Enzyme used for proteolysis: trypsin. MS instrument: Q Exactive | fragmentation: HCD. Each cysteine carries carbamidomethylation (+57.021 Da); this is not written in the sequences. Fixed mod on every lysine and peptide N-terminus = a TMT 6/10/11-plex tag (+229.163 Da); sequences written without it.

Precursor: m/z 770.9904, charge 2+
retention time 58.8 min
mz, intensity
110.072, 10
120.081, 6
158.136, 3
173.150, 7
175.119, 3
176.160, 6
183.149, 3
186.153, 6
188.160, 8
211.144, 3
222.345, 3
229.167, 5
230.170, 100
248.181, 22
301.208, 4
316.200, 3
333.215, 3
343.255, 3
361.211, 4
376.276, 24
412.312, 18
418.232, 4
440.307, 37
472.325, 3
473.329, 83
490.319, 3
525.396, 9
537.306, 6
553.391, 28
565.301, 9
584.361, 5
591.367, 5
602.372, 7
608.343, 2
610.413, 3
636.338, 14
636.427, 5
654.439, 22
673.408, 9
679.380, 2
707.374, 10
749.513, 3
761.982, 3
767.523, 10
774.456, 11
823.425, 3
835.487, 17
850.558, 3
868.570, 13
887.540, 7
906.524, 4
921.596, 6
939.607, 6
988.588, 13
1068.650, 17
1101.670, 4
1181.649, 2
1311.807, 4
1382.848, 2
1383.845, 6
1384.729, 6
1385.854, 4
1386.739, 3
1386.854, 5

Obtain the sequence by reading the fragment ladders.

In neutral form, the 2+ precursor at m/z 770.9904 has a mass of 1539.966 Da.

y ladder (C-terminus first), start = water + proton (19.018):
y1 376.276: +357.258 = K(+229.16)
y2 473.329: +97.053 = P
y3 602.372: +129.043 = E
y4 673.408: +71.036 = A
y5 774.456: +101.048 = T
y6 887.540: +113.084 = L/I
y7 988.588: +101.048 = T
y8 1101.670: +113.082 = L/I
From the end of the y ladder to the whole peptide (MH+): 439.30 = possibly L/I + P, after taking off the terminal +229.16

Reading from the N-terminal end, the b series starts at a proton (1.007):
b2 440.307: +439.300 = possibly L/I + P, after taking off the terminal +229.16
b3 553.391: +113.084 = L/I
b4 654.439: +101.048 = T
b5 767.523: +113.084 = L/I
b6 868.570: +101.047 = T
b7 939.607: +71.037 = A
b8 1068.650: +129.043 = E
Beyond the last b ion, up to the whole peptide (MH+, less water): 454.31 = possibly K(+229.16) + P

Result: <439.300>LTLTAEPK, incomplete where a mass is shown. Leu and Ile weigh the same, so both are written L.

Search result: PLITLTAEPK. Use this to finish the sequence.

The gap of 439.300 is (+229.16)-PL, calculated 439.300.
Its calculated mass is 1539.964 Da, and the precursor gives 1539.966.

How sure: near certain, 99%
Labelled peaks: 376.276 y1+, 473.329 y2+, 602.372 y3+, 673.408 y4+, 774.456 y5+, 887.540 y6+, 988.588 y7+, 1101.670 y8+, 440.307 b2+, 553.391 b3+, 654.439 b4+, 767.523 b5+, 868.570 b6+, 939.607 b7+, 1068.650 b8+, 584.361 y3-H2O+, 636.427 b4-H2O+, 749.513 b5-H2O+, 850.558 b6-H2O+, 921.596 b7-H2O+, 412.312 a2+, 525.396 a3+, 761.982 precursor-H2O++, 230.170 tag ion